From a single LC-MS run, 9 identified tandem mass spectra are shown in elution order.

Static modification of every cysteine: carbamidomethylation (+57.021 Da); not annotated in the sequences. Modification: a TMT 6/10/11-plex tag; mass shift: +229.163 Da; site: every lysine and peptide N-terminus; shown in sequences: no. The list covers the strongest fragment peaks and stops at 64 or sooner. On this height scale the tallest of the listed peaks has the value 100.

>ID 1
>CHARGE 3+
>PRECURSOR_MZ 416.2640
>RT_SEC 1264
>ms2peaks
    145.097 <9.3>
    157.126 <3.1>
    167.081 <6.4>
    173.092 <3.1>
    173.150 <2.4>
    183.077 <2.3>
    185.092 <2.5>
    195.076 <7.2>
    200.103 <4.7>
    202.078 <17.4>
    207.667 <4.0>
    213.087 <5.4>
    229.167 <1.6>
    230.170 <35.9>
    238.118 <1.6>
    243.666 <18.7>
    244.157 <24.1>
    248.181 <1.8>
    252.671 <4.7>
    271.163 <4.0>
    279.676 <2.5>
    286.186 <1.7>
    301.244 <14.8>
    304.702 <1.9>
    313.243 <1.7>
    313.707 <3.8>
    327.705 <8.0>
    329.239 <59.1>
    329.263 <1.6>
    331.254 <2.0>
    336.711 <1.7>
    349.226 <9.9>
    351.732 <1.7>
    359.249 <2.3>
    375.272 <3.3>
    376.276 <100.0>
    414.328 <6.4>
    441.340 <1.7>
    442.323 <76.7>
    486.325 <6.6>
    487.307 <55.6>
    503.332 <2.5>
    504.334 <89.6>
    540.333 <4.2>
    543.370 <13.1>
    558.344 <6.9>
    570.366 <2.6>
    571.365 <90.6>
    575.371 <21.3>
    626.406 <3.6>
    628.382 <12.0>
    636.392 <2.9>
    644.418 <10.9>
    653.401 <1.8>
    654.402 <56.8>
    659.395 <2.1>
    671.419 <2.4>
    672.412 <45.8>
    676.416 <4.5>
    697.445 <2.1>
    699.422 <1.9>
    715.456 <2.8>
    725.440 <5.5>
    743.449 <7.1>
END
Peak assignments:
376.276	y1 +K
504.334	y2 +Q
252.671	y2++
575.371	y3 +A
676.416	y4 +T
329.239	b1 +V
442.323	b2 +I
571.365	b3 +E
672.412	b4 +T
743.449	b5 +A
359.249	y1-NH3
486.325	y2-H2O
487.307	y2-NH3
244.157	y2-NH3++
558.344	y3-NH3
279.676	y3-NH3++
659.395	y4-NH3
654.402	b4-H2O
725.440	b5-H2O
301.244	a1
414.328	a2
543.370	a3
644.418	a4
715.456	a5
145.097	internal-TA-CO
173.092	internal-TA
200.103	internal-AQ
230.170	intact tag
Putative peptide: VIETAQK (0.90) or VLETAQK (0.10)
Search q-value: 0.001

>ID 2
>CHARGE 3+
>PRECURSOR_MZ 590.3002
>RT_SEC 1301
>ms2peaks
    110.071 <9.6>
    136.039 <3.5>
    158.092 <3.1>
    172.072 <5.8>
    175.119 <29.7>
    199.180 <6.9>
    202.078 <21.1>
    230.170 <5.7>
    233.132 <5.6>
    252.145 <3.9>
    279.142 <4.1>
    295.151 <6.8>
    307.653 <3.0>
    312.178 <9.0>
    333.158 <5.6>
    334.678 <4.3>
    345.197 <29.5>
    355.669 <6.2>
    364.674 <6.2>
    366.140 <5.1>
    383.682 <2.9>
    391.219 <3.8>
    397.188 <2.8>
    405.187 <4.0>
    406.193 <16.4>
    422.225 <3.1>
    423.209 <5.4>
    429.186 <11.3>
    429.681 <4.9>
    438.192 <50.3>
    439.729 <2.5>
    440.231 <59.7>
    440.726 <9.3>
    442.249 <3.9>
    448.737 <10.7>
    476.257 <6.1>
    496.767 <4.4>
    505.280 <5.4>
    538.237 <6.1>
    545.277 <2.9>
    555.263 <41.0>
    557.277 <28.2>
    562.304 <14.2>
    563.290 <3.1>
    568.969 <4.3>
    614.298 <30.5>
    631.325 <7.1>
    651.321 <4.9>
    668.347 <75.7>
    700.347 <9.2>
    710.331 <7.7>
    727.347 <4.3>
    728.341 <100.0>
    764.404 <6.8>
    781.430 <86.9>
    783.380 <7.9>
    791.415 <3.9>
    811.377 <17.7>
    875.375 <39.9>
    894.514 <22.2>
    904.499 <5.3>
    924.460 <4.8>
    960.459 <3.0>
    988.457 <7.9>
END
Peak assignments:
175.119	y1 +R
312.178	y2 +H
555.263	y4 +DQ
668.347	y5 +I
334.678	y5++
781.430	y6 +L
391.219	y6++
894.514	y7 +I
345.197	b1 +D
442.249	b2 +P
557.277	b3 +D
614.298	b4 +G
728.341	b5 +N
875.375	b6 +M[+15.9949]
988.457	b7 +I
158.092	y1-NH3
295.151	y2-NH3
422.225	y3-H2O
423.209	y3-NH3
538.237	y4-NH3
651.321	y5-NH3
764.404	y6-NH3
710.331	b5-H2O
811.377	b6-CH4SO
924.460	b7-CH4SO
700.347	a5
960.459	a7
568.969	precursor-CH4SO+++
172.072	internal-GN
110.071	imm. H
230.170	intact tag
Putative peptide: DPDGNM[+15.9949]ILIDQHR (0.99)
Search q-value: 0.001

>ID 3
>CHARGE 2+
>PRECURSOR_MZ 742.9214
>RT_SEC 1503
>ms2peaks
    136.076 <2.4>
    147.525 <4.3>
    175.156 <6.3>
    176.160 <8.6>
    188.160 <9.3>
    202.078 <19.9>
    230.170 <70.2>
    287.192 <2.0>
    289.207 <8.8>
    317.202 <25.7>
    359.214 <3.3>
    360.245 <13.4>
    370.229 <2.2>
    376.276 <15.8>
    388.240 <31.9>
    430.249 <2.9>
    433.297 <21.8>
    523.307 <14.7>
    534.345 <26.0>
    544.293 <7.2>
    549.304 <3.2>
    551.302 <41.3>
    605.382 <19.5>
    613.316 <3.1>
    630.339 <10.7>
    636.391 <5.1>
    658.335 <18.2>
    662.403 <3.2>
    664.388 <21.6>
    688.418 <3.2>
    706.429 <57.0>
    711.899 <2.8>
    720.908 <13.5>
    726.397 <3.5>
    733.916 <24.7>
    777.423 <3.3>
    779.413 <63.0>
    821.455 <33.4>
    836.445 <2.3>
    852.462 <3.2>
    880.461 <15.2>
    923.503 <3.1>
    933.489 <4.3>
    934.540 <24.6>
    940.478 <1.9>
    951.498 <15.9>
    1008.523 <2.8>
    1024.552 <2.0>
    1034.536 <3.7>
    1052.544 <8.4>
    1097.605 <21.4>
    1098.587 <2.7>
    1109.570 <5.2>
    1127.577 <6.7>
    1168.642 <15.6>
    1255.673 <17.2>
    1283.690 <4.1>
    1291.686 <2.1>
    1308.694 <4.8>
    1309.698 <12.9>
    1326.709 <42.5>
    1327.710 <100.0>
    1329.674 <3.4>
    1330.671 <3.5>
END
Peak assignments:
376.276	y1 +K
433.297	y2 +G
534.345	y3 +T
605.382	y4 +A
706.429	y5 +T
821.455	y6 +D
934.540	y7 +L
1097.605	y8 +Y
549.304	y8++
1168.642	y9 +A
317.202	b1 +S
388.240	b2 +A
551.302	b3 +Y
664.388	b4 +L
779.413	b5 +D
880.461	b6 +T
951.498	b7 +A
1052.544	b8 +T
1109.570	b9 +G
688.418	y5-H2O
370.229	b2-H2O
933.489	b7-H2O
1034.536	b8-H2O
289.207	a1
360.245	a2
523.307	a3
636.391	a4
852.462	a6
923.503	a7
1024.552	a8
733.916	precursor-H2O++
136.076	imm. Y
230.170	intact tag
Putative peptide: SAYLDTATGK (0.99)
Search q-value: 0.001

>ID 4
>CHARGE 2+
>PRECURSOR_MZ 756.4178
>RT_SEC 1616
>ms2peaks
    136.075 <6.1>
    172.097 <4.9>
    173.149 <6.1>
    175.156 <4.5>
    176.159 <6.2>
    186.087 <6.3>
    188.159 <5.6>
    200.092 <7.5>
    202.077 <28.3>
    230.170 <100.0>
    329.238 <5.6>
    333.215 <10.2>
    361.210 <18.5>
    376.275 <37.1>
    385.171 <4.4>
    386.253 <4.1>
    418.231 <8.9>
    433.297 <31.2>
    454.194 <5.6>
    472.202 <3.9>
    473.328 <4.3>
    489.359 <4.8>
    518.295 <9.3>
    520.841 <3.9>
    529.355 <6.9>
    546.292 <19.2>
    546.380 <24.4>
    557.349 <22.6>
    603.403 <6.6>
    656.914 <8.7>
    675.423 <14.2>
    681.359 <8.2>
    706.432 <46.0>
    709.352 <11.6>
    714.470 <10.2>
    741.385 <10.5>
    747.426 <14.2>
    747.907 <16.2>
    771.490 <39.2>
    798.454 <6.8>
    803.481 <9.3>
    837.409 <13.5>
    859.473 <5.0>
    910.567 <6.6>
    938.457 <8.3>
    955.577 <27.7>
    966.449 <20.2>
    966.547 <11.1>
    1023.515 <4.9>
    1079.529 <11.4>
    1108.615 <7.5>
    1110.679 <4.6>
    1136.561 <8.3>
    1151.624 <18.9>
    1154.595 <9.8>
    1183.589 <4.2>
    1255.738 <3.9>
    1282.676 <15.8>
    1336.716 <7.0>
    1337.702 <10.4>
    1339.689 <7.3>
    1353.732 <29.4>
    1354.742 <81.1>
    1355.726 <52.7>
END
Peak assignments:
376.275	y1 +K
433.297	y2 +G
546.380	y3 +L
675.423	y4 +E
803.481	y5 +Q
966.547	y6 +Y
1151.624	y8 +GQ
361.210	b1 +M
418.231	b2 +G
546.292	b3 +Q
709.352	b4 +Y
837.409	b5 +Q
966.449	b6 +E
1079.529	b7 +L
1136.561	b8 +G
529.355	y3-NH3
333.215	a1
518.295	a3
681.359	a4
938.457	a6
747.907	precursor-NH3++
136.075	imm. Y
230.170	intact tag
Putative peptide: MGQYQELGK (0.99)
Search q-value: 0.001

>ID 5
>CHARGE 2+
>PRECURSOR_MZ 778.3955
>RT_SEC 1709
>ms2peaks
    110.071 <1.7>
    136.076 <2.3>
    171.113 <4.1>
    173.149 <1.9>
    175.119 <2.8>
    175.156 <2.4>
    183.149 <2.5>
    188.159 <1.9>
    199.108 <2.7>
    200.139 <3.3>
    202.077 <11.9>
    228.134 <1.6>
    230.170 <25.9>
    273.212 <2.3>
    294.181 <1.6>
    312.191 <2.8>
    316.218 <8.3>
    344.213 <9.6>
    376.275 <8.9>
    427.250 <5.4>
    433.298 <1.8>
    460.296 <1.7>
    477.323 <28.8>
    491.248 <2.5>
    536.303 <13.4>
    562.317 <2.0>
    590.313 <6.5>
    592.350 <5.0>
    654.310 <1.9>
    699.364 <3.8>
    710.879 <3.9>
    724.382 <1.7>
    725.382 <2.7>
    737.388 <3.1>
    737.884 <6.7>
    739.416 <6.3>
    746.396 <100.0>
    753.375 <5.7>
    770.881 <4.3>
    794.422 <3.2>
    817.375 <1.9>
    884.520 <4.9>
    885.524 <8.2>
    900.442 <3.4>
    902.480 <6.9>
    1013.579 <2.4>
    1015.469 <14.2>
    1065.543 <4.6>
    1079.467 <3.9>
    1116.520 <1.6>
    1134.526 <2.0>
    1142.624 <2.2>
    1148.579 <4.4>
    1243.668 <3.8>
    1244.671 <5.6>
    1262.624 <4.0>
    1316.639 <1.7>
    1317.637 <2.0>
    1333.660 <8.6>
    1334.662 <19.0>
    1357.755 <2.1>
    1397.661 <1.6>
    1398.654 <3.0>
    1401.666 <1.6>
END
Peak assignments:
376.275	y1 +K
477.323	y2 +T
592.350	y3 +D
739.416	y4 +F
902.480	y5 +Y
1065.543	y6 +Y
344.213	b1 +N
491.248	b2 +M[+15.9949]
654.310	b3 +Y
817.375	b4 +Y
1079.467	b6 +FD
460.296	y2-NH3
1148.579	y7-CH4SO
427.250	b2-CH4SO
590.313	b3-CH4SO
753.375	b4-CH4SO
900.442	b5-CH4SO
1015.469	b6-CH4SO
1116.520	b7-CH4SO
316.218	a1
746.396	precursor-CH4SO++
136.076	imm. Y
230.170	intact tag
Putative peptide: NM[+15.9949]YYFDTK (0.99)
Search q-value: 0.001

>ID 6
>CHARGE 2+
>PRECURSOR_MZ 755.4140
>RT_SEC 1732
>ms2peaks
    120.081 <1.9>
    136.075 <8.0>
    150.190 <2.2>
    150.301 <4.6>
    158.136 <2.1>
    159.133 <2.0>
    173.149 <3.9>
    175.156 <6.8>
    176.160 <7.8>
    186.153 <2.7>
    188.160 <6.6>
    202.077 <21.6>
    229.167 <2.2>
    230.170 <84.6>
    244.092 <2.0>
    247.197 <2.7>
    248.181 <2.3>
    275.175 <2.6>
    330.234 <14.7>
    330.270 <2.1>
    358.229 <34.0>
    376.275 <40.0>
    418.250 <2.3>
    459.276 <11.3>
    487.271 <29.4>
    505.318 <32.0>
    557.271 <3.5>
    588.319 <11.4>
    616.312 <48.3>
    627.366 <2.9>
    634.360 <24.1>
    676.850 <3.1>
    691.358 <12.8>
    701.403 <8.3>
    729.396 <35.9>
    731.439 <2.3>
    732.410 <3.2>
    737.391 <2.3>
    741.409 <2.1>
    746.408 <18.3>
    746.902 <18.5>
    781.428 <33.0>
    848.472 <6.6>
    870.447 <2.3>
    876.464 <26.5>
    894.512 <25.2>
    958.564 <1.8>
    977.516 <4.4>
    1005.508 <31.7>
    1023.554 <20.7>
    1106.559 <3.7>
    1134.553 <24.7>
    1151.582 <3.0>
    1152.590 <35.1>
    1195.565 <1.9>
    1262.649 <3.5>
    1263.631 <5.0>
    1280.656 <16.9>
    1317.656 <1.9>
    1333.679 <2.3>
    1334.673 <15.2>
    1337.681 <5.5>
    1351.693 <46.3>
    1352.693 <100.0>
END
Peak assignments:
376.275	y1 +K
505.318	y2 +E
634.360	y3 +E
781.428	y4 +F
894.512	y5 +L
1023.554	y6 +E
1152.590	y7 +E
358.229	b1 +Q
487.271	b2 +E
616.312	b3 +E
729.396	b4 +L
876.464	b5 +F
1005.508	b6 +E
1134.553	b7 +E
330.234	a1
459.276	a2
588.319	a3
701.403	a4
848.472	a5
977.516	a6
1106.559	a7
746.408	precursor-H2O++
746.902	precursor-NH3++
120.081	imm. F
230.170	intact tag
Putative peptide: QEELFEEK (0.99)
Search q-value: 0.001

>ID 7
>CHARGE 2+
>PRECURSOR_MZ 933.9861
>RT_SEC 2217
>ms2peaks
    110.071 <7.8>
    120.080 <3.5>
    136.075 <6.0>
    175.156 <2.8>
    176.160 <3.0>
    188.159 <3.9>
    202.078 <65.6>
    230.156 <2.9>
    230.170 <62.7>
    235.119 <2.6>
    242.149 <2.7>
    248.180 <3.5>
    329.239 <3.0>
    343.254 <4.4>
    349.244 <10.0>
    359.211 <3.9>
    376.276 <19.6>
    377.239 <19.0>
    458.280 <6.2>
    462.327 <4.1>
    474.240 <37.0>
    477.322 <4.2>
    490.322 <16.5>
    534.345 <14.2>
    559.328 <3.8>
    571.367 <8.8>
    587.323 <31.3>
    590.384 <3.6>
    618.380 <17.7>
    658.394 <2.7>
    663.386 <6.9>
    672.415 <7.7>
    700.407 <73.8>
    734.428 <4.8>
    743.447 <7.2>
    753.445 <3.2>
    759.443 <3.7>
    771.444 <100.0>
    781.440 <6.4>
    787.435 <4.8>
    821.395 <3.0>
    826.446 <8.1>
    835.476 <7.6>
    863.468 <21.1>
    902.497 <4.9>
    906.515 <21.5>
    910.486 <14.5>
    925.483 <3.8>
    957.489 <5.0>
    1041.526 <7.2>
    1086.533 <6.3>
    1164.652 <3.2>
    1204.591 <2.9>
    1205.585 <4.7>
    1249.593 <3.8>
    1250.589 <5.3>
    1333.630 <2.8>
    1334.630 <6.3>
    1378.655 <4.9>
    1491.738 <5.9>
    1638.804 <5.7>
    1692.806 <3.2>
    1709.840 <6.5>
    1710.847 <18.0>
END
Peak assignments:
376.276	y1 +K
477.322	y2 +T
534.345	y3 +G
663.386	y4 +E
826.446	y5 +Y
957.489	y6 +M
1086.533	y7 +E
1249.593	y8 +Y
377.239	b1 +F
490.322	b2 +L
618.380	b3 +Q
781.440	b4 +Y
910.486	b5 +E
1041.526	b6 +M
1204.591	b7 +Y
1333.630	b8 +E
349.244	a1
462.327	a2
590.384	a3
753.445	a4
925.483	precursor-NH3++
120.080	imm. F
136.075	imm. Y
230.170	intact tag
1250.589	y8 13C
Putative peptide: FLQYEMYEGTK (0.99)
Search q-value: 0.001

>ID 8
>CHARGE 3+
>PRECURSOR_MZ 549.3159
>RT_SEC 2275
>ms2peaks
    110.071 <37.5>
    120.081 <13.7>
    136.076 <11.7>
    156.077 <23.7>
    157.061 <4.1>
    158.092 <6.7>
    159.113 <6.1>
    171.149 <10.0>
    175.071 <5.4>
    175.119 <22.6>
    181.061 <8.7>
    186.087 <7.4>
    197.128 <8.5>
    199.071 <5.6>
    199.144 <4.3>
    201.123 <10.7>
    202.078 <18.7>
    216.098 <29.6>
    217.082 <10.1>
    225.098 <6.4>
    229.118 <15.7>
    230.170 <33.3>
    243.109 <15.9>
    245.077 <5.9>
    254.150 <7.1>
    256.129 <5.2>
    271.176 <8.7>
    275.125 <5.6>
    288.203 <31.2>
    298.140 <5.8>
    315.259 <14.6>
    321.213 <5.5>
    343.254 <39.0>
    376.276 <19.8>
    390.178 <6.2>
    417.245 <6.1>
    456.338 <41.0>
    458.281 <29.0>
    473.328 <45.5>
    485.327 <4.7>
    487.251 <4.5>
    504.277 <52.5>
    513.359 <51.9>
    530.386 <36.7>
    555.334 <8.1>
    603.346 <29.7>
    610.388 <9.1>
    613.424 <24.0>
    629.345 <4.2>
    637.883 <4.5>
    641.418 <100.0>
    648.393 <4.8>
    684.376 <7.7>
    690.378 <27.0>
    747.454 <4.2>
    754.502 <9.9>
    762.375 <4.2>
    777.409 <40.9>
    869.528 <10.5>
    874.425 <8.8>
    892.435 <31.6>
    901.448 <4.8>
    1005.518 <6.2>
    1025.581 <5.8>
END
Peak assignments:
175.119	y1 +R
288.203	y2 +L
417.245	y3 +E
504.277	y4 +S
603.346	y5 +V
690.378	y6 +S
777.409	y7 +S
892.435	y8 +D
1005.518	y9 +L
343.254	b1 +I
456.338	b2 +L
513.359	b3 +G
641.418	b4 +Q
754.502	b5 +L
869.528	b6 +D
158.092	y1-NH3
271.176	y2-NH3
487.251	y4-NH3
874.425	y8-H2O
1025.581	b8-H2O
315.259	a1
613.424	a4
157.061	internal-SS-H2O
175.071	internal-SS
186.087	internal-GQ
199.071	internal-SE-H2O
201.123	internal-LD-CO
217.082	internal-SE
229.118	internal-LD
230.170	intact tag
Putative peptide: ILGQLDSSVSELR (0.99)
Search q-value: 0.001

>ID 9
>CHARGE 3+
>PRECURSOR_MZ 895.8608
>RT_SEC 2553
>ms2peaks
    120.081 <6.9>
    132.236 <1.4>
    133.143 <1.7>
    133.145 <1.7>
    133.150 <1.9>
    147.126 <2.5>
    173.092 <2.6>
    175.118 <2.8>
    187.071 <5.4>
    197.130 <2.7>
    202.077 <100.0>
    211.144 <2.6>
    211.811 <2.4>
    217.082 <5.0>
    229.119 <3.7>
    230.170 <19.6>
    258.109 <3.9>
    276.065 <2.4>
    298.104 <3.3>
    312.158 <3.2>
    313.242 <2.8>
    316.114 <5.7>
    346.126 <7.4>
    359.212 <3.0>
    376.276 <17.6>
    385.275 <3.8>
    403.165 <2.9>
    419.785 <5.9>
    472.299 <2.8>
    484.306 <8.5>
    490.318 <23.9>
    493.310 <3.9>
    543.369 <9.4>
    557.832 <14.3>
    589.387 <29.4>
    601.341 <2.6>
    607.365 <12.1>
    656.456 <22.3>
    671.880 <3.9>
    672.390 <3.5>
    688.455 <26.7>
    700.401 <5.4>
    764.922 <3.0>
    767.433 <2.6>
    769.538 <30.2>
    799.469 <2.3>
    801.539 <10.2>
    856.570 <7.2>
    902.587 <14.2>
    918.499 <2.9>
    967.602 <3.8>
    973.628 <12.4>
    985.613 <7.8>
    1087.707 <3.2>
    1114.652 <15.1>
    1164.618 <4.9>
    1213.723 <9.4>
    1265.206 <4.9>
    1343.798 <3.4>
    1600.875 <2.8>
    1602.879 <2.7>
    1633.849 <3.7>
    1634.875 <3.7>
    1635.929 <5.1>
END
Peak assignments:
376.276	y1 +K
490.318	y2 +N
589.387	y3 +V
688.455	y4 +V
801.539	y5 +L
902.587	y6 +T
973.628	y7 +A
1343.798	y11
543.369	b3 +SLL
656.456	b4 +I
769.538	b5 +I
856.570	b6 +S
985.613	b7 +E
1114.652	b8 +E
1213.723	b9 +V
967.602	b7-H2O
173.092	internal-AT
187.071	internal-EG
217.082	internal-SE
229.119	internal-EV
258.109	internal-GEA
298.104	internal-EGE-H2O
316.114	internal-EGE
346.126	internal-SEE
230.170	intact tag
Putative peptide: SLLIISEEVEGEALATLVVNK (0.99)
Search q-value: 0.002

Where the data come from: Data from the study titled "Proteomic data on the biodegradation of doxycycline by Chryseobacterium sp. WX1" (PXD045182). The biological source of the sample is Chryseobacterium sp. P567. Sample conditions: strain: WX1; material: cells; time: 24 h; medium: doxycycline degradation medium. The protease here was trypsin. Run on Orbitrap Exploris 480, fragmented with HCD.